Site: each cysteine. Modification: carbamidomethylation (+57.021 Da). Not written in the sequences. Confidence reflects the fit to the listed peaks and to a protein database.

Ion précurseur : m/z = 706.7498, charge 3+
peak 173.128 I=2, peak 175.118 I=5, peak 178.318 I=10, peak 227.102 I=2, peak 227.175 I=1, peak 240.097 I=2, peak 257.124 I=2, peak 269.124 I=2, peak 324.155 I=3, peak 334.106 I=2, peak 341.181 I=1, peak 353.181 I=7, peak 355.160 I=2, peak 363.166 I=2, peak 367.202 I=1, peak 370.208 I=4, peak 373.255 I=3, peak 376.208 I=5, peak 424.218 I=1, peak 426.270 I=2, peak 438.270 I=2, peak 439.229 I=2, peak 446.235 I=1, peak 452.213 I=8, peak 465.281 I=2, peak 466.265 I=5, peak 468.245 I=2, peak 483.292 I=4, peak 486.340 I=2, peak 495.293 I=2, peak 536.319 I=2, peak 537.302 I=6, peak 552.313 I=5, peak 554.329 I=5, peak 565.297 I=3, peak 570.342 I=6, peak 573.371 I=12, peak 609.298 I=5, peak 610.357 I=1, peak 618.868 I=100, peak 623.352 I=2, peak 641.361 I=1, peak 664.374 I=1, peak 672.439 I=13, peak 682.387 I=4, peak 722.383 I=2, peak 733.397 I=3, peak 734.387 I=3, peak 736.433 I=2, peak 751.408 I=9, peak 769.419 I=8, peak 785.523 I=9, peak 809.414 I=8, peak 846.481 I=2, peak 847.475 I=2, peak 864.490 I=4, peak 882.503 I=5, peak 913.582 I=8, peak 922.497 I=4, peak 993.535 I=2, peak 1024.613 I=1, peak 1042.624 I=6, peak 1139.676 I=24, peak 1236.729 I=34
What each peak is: 175.118 [y1+], 373.255 [y3+], 486.340 [y4+], 573.371 [y5+], 672.439 [y6+], 785.523 [y7+], 913.582 [y8+], 1042.624 [y9+], 1139.676 [y10+], 570.342 [y10++], 1236.729 [y11+], 618.868 [y11++], 257.124 [b2+], 370.208 [b3+], 483.292 [b4+], 554.329 [b5+], 682.387 [b6+], 769.419 [b7+], 882.503 [b8+], 1024.613 [y9-H2O+], 610.357 [y11-NH3++], 240.097 [b2-NH3+], 353.181 [b3-NH3+], 465.281 [b4-H2O+], 466.265 [b4-NH3+], 536.319 [b5-H2O+], 537.302 [b5-NH3+], 664.374 [b6-H2O+], 751.408 [b7-H2O+], 864.490 [b8-H2O+], 227.102 [internal-PE], 227.175 [internal-LL], 324.155 [internal-PPE], 355.160 [internal-PEQ], 426.270 [internal-QLLA], 452.213 [internal-PPEQ], 468.245 [internal-PEQL], 565.297 [internal-PPEQL]
Hits:
  QQLLAQSLPPEQLVSIVVR	99%
Elemental formula: C95H164N26O28 | Error: +3.2 ppm | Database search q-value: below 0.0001 | Precursor neutral mass: 2117.228 Da | Residues the ladder does not order: none

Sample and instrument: Protease: trypsin. The technique used to fragment the peptides was HCD.